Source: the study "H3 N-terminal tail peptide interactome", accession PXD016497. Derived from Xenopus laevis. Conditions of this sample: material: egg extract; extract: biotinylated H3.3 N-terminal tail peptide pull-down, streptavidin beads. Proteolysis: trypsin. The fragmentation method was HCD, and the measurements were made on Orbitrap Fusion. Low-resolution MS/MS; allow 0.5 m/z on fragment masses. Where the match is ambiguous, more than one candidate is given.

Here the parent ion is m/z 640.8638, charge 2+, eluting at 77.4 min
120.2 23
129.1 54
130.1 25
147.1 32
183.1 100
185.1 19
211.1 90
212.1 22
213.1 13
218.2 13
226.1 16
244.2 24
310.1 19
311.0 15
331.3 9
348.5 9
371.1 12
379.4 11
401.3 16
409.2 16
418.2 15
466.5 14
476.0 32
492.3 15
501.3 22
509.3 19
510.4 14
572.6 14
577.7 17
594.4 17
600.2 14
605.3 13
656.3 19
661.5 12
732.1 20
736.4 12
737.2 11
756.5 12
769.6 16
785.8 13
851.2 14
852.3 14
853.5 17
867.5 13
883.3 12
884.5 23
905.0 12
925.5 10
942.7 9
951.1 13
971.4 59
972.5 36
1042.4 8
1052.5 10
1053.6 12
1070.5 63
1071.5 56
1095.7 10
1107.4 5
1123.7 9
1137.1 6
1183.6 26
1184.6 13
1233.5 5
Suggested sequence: PLVSDLTHSIAK - 99%
Theoretical neutral mass: 1279.7136 Da
Precursor error: -0.4 ppm
Cleavages seen: 9 of 11
Peptide ends: one end was not made by the enzyme
Order not shown by the fragments: D5-L6, T7-H8
Peak identities:
y1-H2O+: 129.1
y1+: 147.1
a2+: 183.1
b2+: 211.1
y2+: 218.2
b3+: 310.1
y3+: 331.3
y4+: 418.2
b9++: 476.0
y6+: 656.3
y8+: 884.5
y9+: 971.4
y9+ M+1: 972.5
y10+: 1070.5
y11+: 1183.6
y11+ M+1: 1184.6